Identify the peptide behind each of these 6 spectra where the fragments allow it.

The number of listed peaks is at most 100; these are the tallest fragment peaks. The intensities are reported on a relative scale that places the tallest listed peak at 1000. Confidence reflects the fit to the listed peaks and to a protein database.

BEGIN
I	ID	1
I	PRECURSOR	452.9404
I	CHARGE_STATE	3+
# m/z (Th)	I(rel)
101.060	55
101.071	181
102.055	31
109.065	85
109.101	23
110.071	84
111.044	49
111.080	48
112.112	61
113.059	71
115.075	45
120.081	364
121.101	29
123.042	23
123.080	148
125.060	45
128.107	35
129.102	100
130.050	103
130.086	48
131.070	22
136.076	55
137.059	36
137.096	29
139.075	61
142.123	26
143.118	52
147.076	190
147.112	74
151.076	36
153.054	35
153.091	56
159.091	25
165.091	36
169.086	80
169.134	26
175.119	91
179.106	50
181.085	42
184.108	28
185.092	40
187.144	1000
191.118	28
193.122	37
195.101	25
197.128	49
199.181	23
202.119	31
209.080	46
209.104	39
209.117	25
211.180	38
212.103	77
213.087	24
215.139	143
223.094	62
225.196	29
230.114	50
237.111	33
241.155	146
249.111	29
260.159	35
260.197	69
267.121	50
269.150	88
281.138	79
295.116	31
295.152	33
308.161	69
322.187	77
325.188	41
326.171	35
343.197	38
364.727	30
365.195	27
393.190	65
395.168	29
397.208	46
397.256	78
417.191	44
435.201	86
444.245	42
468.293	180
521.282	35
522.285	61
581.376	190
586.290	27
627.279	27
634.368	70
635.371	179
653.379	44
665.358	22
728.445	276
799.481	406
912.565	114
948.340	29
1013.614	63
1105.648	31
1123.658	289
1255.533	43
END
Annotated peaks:
147.112,y1 +K
260.197,y2 +L
397.256,y3 +H
468.293,y4 +A
581.376,y5 +L
728.445,y6 +F
364.727,y6^2
799.481,y7 +A
912.565,y8 +I
1013.614,y9 +T
215.139,b2 +TI
343.197,b3 +Q
444.245,b4 +T
129.102,y1-18
130.086,y1-17
1123.658,y10-18
197.128,b2-18
325.188,b3-18
326.171,b3-17
187.144,a2
202.119,QT-28 internal
209.104,AH internal
212.103,QT-18 internal
230.114,QT internal
322.187,LAH internal
101.071,immonium Q
110.071,immonium H
120.081,immonium F
Putative IDs:
  TIQTIAFLAHLK picked at isotope +1 [0.99]
Molecular formula: C64H106N16O16

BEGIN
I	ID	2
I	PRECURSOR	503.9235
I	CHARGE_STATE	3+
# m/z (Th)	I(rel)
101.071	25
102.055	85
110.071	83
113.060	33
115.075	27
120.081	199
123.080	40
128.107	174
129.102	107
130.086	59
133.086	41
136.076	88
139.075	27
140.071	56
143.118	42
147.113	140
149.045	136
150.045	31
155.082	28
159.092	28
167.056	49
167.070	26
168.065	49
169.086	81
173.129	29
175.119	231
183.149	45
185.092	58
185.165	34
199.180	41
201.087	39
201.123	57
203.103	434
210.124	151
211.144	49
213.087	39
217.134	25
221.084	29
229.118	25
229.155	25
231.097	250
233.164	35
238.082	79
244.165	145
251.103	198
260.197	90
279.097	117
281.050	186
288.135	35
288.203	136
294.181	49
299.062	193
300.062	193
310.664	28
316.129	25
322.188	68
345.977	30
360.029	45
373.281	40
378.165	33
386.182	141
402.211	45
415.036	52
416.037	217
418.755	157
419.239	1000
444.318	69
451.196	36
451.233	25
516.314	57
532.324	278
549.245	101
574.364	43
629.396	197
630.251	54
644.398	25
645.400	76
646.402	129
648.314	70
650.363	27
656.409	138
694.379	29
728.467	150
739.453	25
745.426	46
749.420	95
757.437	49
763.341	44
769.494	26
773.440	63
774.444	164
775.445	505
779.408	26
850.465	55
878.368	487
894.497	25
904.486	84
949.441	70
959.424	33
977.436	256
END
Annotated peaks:
175.119,y1 +R
322.188,y2 +F
419.239,y3 +P
210.124,y3^2
532.324,y4 +L
386.182,b3 +TFH
549.245,b4 +Y
648.314,b5 +V
763.341,b6 +D
878.368,b7 +D
977.436,b8 +V
402.211,y3-17
959.424,b8-18
949.441,a8
378.165,YVD internal
110.071,immonium H
120.081,immonium F
136.076,immonium Y
Putative IDs:
  TFHYVDDVLPFR picked at isotope +1 [0.99]
Molecular formula: C72H101N17O19

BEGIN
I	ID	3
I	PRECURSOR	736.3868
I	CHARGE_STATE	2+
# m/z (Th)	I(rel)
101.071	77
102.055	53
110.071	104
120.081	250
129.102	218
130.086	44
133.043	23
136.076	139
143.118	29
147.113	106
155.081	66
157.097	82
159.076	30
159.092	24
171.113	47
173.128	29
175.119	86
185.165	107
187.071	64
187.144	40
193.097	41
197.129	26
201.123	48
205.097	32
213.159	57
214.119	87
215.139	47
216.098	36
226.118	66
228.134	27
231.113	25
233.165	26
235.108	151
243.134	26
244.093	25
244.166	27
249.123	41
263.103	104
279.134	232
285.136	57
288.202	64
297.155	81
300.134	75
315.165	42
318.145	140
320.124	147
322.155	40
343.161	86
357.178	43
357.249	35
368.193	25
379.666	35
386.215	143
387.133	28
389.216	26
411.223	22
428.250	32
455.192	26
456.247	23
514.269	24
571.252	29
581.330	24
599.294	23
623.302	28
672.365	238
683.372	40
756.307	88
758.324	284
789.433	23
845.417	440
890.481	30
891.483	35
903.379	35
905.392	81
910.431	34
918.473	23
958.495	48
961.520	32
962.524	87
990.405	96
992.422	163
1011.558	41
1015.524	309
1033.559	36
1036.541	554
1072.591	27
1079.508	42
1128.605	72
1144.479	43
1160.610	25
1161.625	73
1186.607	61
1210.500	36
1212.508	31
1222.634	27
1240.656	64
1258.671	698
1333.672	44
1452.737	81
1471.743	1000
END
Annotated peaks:
147.113,y1 +K
845.417,y7
958.495,y8 +L
1015.524,y9 +G
1128.605,y10 +I
157.097,b2 +GV
214.119,b3 +G
343.161,b4 +E
456.247,b5 +I
130.086,y1-17
129.102,a2
315.165,a4
428.250,a5
101.071,immonium Q
102.055,immonium E
133.043,immonium C(cam)
Putative IDs:
  GVGEIGLPC[+57.0215]EIAQK picked at isotope +1 [0.99]
Molecular formula: C63H107N17O21S

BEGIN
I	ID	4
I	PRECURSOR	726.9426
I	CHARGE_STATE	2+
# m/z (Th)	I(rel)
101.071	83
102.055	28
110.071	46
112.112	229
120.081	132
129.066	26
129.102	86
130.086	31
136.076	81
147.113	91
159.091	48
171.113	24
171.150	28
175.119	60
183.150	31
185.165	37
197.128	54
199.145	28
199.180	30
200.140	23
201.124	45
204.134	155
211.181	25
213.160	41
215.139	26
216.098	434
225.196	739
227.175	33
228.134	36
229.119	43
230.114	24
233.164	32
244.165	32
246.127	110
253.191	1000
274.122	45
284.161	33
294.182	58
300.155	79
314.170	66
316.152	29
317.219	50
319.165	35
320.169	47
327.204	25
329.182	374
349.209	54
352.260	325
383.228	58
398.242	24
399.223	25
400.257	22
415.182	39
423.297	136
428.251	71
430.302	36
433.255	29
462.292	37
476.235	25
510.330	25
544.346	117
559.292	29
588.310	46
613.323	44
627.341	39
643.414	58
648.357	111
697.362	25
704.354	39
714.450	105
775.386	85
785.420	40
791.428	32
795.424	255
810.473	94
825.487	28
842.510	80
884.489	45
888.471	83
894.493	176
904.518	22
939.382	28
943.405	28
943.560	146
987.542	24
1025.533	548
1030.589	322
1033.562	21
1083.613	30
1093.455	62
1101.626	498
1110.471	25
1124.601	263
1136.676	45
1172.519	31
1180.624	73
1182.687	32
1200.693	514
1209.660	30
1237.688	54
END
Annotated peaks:
147.113,y1 +K
204.134,y2 +G
317.219,y3 +I
430.302,y4 +L
544.346,y5 +N
643.414,y6 +V
714.450,y7 +A
842.510,y8 +Q
943.560,y9 +T
1030.589,y10 +S
1101.626,y11 +A
1200.693,y12 +V
253.191,b2 +[+26.0157]-LL
352.260,b3 +V
423.297,b4 +A
510.330,b5 +S
810.473,b8 +TQA
1136.676,b11 +VNL
129.102,y1-18
130.086,y1-17
825.487,y8-17
1083.613,y11-18
1182.687,y12-18
112.112,a1
225.196,a2
171.113,VA internal
185.165,LV-28 internal
199.180,LI-28 internal
200.140,NL-28 internal
213.160,LV internal
227.175,LI internal
228.134,NL internal
230.114,TQ internal
327.204,VNL internal
398.242,AVNL internal
101.071,immonium Q
Putative IDs:
  [+26.0157]-LLVASTQAVNLIGK [0.80]
  none of these [0.20]

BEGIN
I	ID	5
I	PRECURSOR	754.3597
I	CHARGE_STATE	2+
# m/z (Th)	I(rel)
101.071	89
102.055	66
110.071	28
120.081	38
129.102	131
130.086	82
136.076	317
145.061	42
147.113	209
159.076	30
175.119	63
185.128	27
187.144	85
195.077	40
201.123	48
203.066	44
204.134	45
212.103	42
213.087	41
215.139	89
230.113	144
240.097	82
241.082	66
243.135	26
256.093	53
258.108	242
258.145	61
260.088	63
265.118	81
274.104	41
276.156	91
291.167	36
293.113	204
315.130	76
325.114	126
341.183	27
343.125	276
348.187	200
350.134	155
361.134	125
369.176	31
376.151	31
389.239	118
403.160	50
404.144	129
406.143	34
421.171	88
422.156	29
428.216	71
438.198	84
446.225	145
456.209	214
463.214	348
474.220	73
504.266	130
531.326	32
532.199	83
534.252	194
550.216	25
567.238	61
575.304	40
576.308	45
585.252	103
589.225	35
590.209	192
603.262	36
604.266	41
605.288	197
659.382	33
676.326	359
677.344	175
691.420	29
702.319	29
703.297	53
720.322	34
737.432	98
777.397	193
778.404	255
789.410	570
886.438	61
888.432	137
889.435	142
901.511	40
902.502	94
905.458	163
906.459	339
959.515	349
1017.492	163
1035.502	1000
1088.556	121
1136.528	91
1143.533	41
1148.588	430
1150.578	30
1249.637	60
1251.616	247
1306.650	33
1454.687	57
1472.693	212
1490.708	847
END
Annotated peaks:
147.113,y1 +K
276.156,y2 +E
389.239,y3 +L
504.266,y4 +D
575.304,y5 +A
777.397,y7 +TT
905.458,y8 +Q
203.066,b2 +SN[+0.9840]
260.088,b3 +G
361.134,b4 +T
474.220,b5 +L
603.262,b6 +E
129.102,y1-18
130.086,y1-17
258.145,y2-18
888.432,y8-17
343.125,b4-18
456.209,b5-18
585.252,b6-18
446.225,a5
101.071,immonium Q
102.055,immonium E
889.435,y8-17 13C
Putative IDs:
  SN[+0.9840]GTLEQTTADLEK [0.99]
Molecular formula: C61H102N16O28 | Mass error: -0.1 ppm

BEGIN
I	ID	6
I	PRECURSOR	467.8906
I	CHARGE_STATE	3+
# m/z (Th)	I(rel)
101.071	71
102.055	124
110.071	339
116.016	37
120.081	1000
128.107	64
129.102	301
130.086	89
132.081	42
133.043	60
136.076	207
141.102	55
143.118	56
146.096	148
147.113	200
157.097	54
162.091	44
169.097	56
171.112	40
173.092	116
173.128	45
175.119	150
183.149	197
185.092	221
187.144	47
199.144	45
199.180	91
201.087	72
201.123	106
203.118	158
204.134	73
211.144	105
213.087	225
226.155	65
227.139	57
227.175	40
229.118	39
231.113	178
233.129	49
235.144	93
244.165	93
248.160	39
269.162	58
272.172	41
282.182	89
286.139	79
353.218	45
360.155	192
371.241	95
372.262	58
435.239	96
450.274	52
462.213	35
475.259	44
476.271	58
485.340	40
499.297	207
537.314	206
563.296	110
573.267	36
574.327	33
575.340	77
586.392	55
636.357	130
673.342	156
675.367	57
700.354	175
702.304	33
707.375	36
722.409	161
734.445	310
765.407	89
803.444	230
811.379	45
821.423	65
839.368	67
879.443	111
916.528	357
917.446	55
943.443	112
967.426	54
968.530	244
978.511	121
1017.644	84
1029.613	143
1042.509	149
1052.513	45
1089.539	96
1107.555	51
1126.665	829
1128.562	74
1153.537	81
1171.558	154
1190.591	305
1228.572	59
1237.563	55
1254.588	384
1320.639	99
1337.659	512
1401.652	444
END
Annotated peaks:
175.119,y1 +R
435.239,y3 +IM[+15.9949]
563.296,y4 +Q
700.354,y5 +H
943.443,y7 +NE
1042.509,y8 +V
1171.558,y9 +E
1228.572,y10 +G
231.113,b2 +[+26.0157]-FG
360.155,b3 +E
573.267,b5 +VN
702.304,b6 +E
839.368,b7 +H
967.426,b8 +Q
371.241,y3-64
499.297,y4-64
636.357,y5-64
879.443,y7-64
978.511,y8-64
1107.555,y9-64
1153.537,y9-18
146.096,a1
203.118,a2
462.213,p-17^3
1401.652,p
286.139,GEV internal
101.071,immonium Q
102.055,immonium E
110.071,immonium H
120.081,immonium F
Putative IDs:
  [+26.0157]-FGEVNEHQIM[+15.9949]R [0.85]
  none of these [0.15]
Mass error: -0.5 ppm

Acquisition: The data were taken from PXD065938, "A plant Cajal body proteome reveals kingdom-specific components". The sample was prepared from Nicotiana benthamiana. Proteins were digested with trypsin. These are deconvoluted peaks, so an ion of higher charge, the precursor included, can appear at its 1+ m/z.